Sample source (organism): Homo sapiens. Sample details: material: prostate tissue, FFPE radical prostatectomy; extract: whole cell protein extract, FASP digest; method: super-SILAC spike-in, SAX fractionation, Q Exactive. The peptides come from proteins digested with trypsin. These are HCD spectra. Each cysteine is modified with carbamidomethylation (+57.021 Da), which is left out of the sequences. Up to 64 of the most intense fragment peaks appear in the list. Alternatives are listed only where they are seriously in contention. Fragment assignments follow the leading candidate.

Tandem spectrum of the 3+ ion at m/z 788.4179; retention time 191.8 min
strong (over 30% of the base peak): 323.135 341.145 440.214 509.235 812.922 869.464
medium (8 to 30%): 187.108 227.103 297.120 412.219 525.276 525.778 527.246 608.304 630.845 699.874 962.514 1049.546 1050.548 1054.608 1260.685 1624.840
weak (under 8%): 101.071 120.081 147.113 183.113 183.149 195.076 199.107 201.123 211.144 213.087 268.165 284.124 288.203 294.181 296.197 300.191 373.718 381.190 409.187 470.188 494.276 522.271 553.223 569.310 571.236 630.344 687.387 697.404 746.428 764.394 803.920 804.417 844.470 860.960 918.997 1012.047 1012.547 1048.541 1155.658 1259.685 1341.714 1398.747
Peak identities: {"y1+": 147.113, "y2+": 294.181, "y4+": 569.310, "y5+": 697.404, "y6+": 844.470, "y8+": 1054.608, "y9+": 1155.658, "y11+": 1341.714, "y12+": 1398.747, "y12++": 699.874, "y13++": 764.394, "y14+": 1624.840, "y14++": 812.922, "y15++": 869.464, "y16++": 918.997, "y17++": 962.514, "y18++": 1012.047, "b2+": 213.087, "b3+": 341.145, "b4+": 440.214, "b5+": 527.246, "y14-H2O++": 803.920, "b2-H2O+": 195.076, "b3-H2O+": 323.135, "b5-H2O+": 509.235, "b6-H2O+": 608.304, "a4+": 412.219, "internal-LP-CO": 183.149, "internal-VS": 187.108, "internal-TP": 199.107, "internal-LP": 211.144, "internal-PE": 227.103, "internal-PEG": 284.124, "internal-SVL": 300.191, "internal-PEGGE": 470.188, "internal-PEGGET": 571.236, "immonium Q": 101.071, "immonium F": 120.081, "y14-H2O++ 13C": 804.417, "y18++ 13C": 1012.547}
Best hit: [Gln->pyro-Glu]-QTQVSVLPEGGETPLFKQFFK (very strong, 99%)
Formula: C111H167N25O32 | Precursor mass error: +4.6 ppm | Share of listed intensity explained: 76%